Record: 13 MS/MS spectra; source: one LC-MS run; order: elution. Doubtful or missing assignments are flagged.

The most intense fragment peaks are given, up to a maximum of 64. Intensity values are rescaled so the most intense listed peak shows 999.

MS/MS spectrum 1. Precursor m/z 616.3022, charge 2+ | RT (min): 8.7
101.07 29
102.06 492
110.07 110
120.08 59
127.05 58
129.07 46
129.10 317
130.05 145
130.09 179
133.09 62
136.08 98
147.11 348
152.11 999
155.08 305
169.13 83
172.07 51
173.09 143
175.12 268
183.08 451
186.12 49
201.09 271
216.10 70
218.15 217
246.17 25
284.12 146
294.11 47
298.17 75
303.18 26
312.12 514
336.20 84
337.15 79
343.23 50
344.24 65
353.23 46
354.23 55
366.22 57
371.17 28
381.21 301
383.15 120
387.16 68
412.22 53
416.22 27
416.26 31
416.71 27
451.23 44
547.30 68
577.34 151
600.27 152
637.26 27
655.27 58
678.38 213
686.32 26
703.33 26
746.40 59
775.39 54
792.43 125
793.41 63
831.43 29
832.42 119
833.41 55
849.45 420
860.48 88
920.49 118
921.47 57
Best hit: GDSNNK(+68.03)MLQR as its M+1 isotope
Confidence in the match: outside chance, 35%
Other possibilities: anything else (favoured, 65%)
Matched peaks: y1 175.12, y2 303.18, y3 416.26, y4 547.30, Imm-Q 101.07

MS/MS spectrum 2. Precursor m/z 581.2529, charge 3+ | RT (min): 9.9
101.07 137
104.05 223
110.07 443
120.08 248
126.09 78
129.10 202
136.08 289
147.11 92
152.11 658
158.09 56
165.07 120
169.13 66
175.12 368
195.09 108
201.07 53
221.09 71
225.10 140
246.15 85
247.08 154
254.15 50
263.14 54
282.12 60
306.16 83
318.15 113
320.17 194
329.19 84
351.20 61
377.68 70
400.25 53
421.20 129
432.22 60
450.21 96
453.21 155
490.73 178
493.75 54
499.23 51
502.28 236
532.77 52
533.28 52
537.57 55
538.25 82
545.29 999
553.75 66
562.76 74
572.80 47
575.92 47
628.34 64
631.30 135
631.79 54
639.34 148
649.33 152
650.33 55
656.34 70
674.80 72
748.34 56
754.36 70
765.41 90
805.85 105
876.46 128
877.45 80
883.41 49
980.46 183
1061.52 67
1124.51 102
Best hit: MN(+0.98)FSHGSPEDHK(+68.03)MR
Confidence in the match: probable, 90%
Other possibilities: n/a
Matched peaks: y1 175.12, y2 306.16, y3 502.28, y4 639.34, y4 2+ 320.17, y5 754.36, y5 2+ 377.68, y6 883.41, y7 980.46, y7 2+ 490.73, y9 1124.51, y9 2+ 562.76, y10 2+ 631.30, y11 2+ 674.80, y11 3+ 450.21, y12 2+ 748.34, y13 2+ 805.85, y13 3+ 537.57, b2 247.08, y1-NH3 158.09, y9-H2O 2+ 553.75, internal-SHG 282.12, Imm-M 104.05, Imm-H 110.07, Imm-F 120.08

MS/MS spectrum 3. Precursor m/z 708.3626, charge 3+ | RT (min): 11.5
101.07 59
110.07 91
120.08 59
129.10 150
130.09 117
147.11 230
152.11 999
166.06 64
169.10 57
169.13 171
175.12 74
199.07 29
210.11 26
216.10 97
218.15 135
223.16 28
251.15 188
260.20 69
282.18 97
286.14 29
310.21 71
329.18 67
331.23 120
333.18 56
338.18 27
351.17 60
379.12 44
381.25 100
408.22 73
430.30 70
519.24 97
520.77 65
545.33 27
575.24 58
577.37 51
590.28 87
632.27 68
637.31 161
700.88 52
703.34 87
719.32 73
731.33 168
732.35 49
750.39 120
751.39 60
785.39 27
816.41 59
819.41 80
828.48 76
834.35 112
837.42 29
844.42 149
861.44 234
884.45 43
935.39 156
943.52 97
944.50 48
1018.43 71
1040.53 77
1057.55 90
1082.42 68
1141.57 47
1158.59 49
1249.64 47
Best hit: LHSQGNLSQTNN(+0.98)SK(+68.03)DVAIK
Confidence in the match: probable, 85%
Other possibilities: anything else (outside chance, 15%)
Matched peaks: y1 147.11, y2 260.20, y3 331.23, y4 430.30, y5 545.33, y7 828.48, y8 943.52, y9 1057.55, y10 1158.59, b2 251.15, b3 338.18, b6 637.31, b7 750.39, b8 837.42, y1-H2O 129.10, y1-NH3 130.09, y9-NH3 1040.53, y9-NH3 2+ 520.77, y10-NH3 1141.57, y16-H2O 2+ 884.45, b8-H2O 819.41, a2 223.16, internal-DVA 286.14, internal-LSQ 329.18, Imm-Q 101.07, Imm-H 110.07

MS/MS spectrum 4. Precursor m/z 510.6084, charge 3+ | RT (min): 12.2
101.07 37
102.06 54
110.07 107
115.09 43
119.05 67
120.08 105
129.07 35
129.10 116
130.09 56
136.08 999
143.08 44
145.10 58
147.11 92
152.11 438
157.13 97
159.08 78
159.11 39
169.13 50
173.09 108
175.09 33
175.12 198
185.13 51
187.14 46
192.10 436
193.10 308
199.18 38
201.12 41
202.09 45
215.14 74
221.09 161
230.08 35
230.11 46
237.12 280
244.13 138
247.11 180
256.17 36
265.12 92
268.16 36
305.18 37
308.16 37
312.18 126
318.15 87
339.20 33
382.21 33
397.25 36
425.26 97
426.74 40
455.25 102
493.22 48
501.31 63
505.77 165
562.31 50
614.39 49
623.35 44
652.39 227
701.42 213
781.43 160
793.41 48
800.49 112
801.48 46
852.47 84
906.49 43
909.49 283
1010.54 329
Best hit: YTAAITGAEGK(+42.01)IHR
Confidence in the match: probable, 90%
Other possibilities: n/a
Matched peaks: y1 175.12, y2 312.18, y3 425.26, y5 652.39, y6 781.43, y7 852.47, y7 2+ 426.74, y8 909.49, y8 2+ 455.25, y9 1010.54, y9 2+ 505.77, y10 2+ 562.31, b2 265.12, y6-H2O 2+ 382.21, b2-H2O 247.11, b3-H2O 318.15, a2 237.12, a3 308.16, internal-GA-CO 101.07, internal-AA-CO 115.09, internal-GA 129.07, internal-AA 143.08, internal-TA-CO 145.10, internal-AI-CO 157.13, internal-TG 159.08, internal-TA 173.09, internal-AI 185.13, internal-IT-CO 187.14, internal-IT 215.14, internal-TGA 230.11, internal-TAA 244.13, internal-AAI 256.17, Imm-E 102.06, Imm-H 110.07, Imm-Y 136.08

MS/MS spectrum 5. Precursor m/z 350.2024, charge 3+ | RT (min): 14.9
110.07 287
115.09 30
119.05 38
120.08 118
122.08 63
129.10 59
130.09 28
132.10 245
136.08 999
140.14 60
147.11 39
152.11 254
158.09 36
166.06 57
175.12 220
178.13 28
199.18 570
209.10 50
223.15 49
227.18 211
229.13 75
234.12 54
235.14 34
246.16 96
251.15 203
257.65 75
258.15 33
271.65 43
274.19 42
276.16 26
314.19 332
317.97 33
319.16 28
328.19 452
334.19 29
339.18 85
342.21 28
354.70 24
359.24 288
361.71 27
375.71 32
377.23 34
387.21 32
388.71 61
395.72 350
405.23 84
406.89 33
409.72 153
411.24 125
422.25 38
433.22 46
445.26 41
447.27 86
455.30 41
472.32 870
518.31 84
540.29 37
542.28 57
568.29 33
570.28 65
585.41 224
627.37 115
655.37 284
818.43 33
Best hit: LHK(+68.03)AHYVL
Confidence in the match: probable, 90%
Other possibilities: n/a
Matched peaks: y1 132.10, b2 251.15, b3 447.27, b4 518.31, b5 655.37, b5 2+ 328.19, b6 818.43, b6 2+ 409.72, a2 223.15, a5 627.37, internal-HK(+68.03)A 405.23, internal-HK(+68.03)AH 542.28, internal-K(+68.03)AHY 568.29, Imm-H 110.07, Imm-Y 136.08

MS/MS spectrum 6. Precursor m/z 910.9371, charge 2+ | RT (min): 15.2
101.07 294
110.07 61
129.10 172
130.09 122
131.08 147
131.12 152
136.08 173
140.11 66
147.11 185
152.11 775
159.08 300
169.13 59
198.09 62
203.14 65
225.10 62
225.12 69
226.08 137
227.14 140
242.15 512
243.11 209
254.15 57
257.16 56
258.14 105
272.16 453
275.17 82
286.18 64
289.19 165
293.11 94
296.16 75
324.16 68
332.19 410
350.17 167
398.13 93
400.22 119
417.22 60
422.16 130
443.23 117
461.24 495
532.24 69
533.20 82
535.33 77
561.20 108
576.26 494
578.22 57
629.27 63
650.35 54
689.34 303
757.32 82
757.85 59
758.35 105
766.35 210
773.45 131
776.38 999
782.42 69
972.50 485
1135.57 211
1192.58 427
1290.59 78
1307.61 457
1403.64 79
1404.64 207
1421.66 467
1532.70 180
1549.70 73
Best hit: SAIQNDGYK(+68.03)SLDEGQK
Confidence in the match: probable, 90%
Other possibilities: n/a
Matched peaks: y1 147.11, y2 275.17, y3 332.19, y4 461.24, y5 576.26, y6 689.34, y7 776.38, y8 972.50, y9 1135.57, y10 1192.58, y11 1307.61, y12 1421.66, b2 159.08, b3 272.16, b4 400.22, y1-H2O 129.10, y1-NH3 130.09, y2-NH3 258.14, y4-H2O 443.23, y11-NH3 1290.59, y12-H2O 1403.64, y12-NH3 1404.64, y13-NH3 1532.70, y13-H2O 2+ 766.35, b3-H2O 254.15, a2 131.08, internal-IQ 242.15, internal-QN 243.11, internal-GYK(+68.03) 417.22, internal-DGYK(+68.03) 532.24, Imm-Q 101.07, Imm-Y 136.08

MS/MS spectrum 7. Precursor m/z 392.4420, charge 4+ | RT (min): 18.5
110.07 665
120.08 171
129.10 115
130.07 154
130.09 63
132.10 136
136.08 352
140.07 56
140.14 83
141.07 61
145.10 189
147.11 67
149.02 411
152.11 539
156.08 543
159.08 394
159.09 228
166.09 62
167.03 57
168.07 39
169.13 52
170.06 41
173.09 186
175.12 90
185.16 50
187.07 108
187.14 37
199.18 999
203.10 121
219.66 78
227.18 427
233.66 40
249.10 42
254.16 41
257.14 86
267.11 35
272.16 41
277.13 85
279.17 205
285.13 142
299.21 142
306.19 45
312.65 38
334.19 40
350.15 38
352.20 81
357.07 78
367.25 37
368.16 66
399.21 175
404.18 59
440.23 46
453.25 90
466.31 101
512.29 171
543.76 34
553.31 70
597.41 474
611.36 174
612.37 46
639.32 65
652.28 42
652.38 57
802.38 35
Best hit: LTEHFHYWTK(+68.03)H
Confidence in the match: favoured, 75%
Other possibilities: anything else (outside chance, 25%)
Matched peaks: y1 156.08, y2 352.20, y3 453.25, y4 639.32, y5 802.38, y7 2+ 543.76, y2-H2O 334.19, a2 187.14, internal-TEH-H2O 350.15, internal-TEH 368.16, Imm-H 110.07, Imm-F 120.08, Imm-Y 136.08, Imm-W 159.09

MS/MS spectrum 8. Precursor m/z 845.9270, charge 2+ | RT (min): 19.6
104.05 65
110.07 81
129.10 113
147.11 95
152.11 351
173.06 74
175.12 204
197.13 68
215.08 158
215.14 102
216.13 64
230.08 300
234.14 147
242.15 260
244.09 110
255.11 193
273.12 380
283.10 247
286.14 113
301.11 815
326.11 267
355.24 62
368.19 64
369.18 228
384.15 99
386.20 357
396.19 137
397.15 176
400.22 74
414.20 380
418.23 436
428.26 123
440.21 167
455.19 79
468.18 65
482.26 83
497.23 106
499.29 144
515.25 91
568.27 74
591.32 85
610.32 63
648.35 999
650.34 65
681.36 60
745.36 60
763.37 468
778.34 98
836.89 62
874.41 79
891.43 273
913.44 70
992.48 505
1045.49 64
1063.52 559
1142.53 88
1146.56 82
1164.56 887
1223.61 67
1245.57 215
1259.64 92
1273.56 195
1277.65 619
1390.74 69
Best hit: GDGAILTATQN(+0.98)GYGK(+68.03)R
Confidence in the match: probable, 90%
Other possibilities: n/a
Matched peaks: y1 175.12, y3 428.26, y4 591.32, y5 648.35, y6 763.37, y7 891.43, y8 992.48, y9 1063.52, y10 1164.56, y11 1277.65, y12 1390.74, b2 173.06, b3 230.08, b4 301.11, b5 414.20, y7-NH3 874.41, y10-H2O 1146.56, y11-H2O 1259.64, b4-H2O 283.10, b5-H2O 396.19, b7-H2O 610.32, b8-H2O 681.36, b13-H2O 1245.57, a4 273.12, a5 386.20, internal-LT-H2O 197.13, internal-LT 215.14, internal-GAI 242.15, internal-QN(+0.98) 244.09, internal-GAIL 355.24

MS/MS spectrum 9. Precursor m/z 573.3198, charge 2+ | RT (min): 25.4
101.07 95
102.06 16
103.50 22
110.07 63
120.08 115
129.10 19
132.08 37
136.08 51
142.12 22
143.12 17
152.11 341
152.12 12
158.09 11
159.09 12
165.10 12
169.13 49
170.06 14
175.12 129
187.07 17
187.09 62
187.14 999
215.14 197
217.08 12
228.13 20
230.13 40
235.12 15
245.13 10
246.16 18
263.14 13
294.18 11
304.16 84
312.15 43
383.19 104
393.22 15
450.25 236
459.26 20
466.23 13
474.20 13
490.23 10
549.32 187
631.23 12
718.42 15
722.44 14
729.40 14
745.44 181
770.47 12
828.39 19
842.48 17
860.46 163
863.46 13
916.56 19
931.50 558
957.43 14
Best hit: TIADK(+68.03)VGFAR
Confidence in the match: probable, 90%
Other possibilities: n/a
Matched peaks: y1 175.12, y2 246.16, y4 450.25, y5 549.32, y6 745.44, y7 860.46, y8 931.50, b2 215.14, y1-NH3 158.09, b4-H2O 383.19, a2 187.14, internal-AD 187.07, internal-DK(+68.03) 312.15, Imm-F 120.08

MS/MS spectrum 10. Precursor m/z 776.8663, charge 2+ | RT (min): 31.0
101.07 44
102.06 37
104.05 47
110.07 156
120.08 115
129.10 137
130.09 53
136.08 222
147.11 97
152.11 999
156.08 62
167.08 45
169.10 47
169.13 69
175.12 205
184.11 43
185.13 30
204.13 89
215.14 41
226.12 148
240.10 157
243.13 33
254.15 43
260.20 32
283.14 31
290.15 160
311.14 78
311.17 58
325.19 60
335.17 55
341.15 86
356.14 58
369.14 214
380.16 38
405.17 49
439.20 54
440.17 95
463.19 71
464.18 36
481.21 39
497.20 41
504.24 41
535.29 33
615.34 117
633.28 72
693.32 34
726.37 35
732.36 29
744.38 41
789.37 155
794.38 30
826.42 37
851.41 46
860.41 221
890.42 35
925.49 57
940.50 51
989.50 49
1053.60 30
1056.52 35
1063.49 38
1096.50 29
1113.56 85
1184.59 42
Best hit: QMK(+68.03)NMGGMASLMGK as its M+1 isotope
Confidence in the match: uncertain, 40%
Other possibilities: anything else (uncertain, 60%)
Matched peaks: y1 147.11, y2 204.13, y3 335.17, y5 535.29, y9 851.41, y11 1096.50, y1-H2O 129.10, y1-NH3 130.09, b3-NH3 439.20, a1 101.07, Imm-M 104.05

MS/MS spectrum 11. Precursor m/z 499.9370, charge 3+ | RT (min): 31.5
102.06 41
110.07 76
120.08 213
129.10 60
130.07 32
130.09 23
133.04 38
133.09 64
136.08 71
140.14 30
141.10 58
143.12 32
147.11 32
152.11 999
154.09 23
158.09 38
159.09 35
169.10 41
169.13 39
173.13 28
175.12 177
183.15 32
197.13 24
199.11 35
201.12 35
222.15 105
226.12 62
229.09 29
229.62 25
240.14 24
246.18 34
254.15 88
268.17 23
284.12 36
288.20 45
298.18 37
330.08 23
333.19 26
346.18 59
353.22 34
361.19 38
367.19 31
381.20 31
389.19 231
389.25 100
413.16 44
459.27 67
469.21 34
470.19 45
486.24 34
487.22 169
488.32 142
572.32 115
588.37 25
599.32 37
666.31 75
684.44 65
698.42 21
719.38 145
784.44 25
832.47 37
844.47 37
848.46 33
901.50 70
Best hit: VTVQDAVEK(+68.03)IGNR as its M+1 isotope
Confidence in the match: outside chance, 20%
Other possibilities: VTVQ(+0.98)DAVEK(+68.03)IGNR (outside chance, 15%); anything else (favoured, 65%)
Matched peaks (best match): y1 175.12, y3 346.18, y4 459.27, y6 784.44, y10 2+ 599.32, b2 201.12, y1-NH3 158.09, a2 173.13, Imm-E 102.06

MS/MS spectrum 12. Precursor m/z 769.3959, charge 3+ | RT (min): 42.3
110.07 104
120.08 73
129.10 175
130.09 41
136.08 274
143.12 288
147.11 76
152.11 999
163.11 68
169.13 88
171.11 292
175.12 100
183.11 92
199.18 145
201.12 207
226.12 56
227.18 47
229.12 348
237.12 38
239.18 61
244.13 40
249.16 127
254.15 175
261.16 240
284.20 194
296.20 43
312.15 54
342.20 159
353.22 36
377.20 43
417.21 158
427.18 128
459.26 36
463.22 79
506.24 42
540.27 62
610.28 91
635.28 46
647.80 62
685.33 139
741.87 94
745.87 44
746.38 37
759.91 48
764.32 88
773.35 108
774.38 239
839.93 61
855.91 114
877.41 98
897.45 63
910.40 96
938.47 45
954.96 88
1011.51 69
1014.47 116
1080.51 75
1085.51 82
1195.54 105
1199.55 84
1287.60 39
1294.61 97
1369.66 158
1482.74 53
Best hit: AVIIDDK(+68.03)LGLNAHLEEEMAR as its M+1 isotope
Confidence in the match: probable, 90%
Other possibilities: n/a
Matched peaks: y1 175.12, y3 377.20, y4 506.24, y5 635.28, y6 764.32, y7 877.41, y8 1014.47, y9 1085.51, y10 1199.55, y12 1369.66, y12 2+ 685.33, y13 1482.74, y13 2+ 741.87, y14 2+ 839.93, y15 2+ 897.45, y16 2+ 954.96, y17 2+ 1011.51, b2 171.11, b3 284.20, a2 143.12, internal-IID 342.20, internal-DDK(+68.03) 427.18, internal-IDDK(+68.03) 540.27, Imm-H 110.07

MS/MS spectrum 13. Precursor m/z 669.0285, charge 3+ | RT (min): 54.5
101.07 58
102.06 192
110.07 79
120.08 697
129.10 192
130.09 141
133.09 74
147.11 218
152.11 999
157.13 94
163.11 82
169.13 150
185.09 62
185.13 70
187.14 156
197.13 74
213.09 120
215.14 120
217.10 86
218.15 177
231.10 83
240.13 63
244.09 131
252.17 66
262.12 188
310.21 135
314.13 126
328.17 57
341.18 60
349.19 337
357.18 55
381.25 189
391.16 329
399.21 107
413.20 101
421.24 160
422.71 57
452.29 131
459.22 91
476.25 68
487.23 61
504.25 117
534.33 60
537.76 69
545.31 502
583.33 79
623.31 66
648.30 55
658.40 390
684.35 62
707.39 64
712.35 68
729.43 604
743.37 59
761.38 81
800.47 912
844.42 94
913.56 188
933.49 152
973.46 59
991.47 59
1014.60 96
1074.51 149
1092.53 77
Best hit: FNQ(+0.98)IGSLTETLAAIK(+68.03)MAK
Confidence in the match: favoured, 70%
Other possibilities: FN(+0.98)QIGSLTETLAAIK(+68.03)MAK (outside chance, 20%)
Matched peaks (best match): y1 147.11, y2 218.15, y3 349.19, y4 545.31, y5 658.40, y6 729.43, y7 800.47, y8 913.56, y9 1014.60, b2 262.12, b3 391.16, b4 504.25, b6 648.30, b7 761.38, b9 991.47, b10 1092.53, y1-H2O 129.10, y1-NH3 130.09, b7-H2O 743.37, b8-H2O 844.42, b9-H2O 973.46, b10-H2O 1074.51, a4 476.25, internal-LA-CO 157.13, internal-LA 185.13, internal-LT-CO 187.14, internal-LT-H2O 197.13, internal-TE-H2O 213.09, internal-LT 215.14, internal-TE 231.10, internal-NQ(+0.98) 244.09, internal-IK(+68.03) 310.21, internal-K(+68.03)M 328.17, internal-NQ(+0.98)I 357.18, internal-AIK(+68.03) 381.25, internal-K(+68.03)MA 399.21, internal-AAIK(+68.03) 452.29, Imm-E 102.06, Imm-F 120.08

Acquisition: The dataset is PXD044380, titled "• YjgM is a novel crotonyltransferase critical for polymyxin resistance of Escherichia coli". organism=Escherichia coli. The study asks whether lysine crotonylation occurs in Escherichia coli and how the crotonyltransferase YjgM affects polymyxin resistance through crotonylation of PmrA. Crotonylated peptides were enriched from whole-cell protein digests and analysed by LC-MS/MS. Only one wild-type run is deposited here. Digestion protease: trypsin. Mass spectrometer: Q Exactive. Fragmentation method: HCD.